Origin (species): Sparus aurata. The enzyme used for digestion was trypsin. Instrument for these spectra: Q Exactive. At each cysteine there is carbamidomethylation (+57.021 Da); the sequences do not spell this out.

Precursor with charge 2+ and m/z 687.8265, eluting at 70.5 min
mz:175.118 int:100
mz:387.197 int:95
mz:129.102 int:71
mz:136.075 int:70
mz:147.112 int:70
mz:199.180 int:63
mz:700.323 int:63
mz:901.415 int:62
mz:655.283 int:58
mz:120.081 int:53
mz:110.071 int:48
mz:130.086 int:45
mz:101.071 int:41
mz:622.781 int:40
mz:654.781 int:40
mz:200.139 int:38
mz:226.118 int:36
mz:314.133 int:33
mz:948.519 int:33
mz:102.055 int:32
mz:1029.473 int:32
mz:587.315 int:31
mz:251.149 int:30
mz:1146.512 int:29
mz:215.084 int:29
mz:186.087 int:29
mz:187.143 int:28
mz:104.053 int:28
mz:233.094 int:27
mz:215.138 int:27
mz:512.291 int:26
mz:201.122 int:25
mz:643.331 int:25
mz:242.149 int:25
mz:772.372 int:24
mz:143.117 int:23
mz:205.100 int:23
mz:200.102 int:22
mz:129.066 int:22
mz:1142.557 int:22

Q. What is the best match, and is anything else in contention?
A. MTLQEEMHSLR
Conf.: high, 99%

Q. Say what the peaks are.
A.
Q immonium 101.07
E immonium 102.06
M immonium 104.05
H immonium 110.07
y1 175.12
a2 205.10
b2-H2O 215.08
b2 233.09
y4 512.29
y5 643.33
y6 772.37
y7 901.42
y8 1029.47
y9 1142.56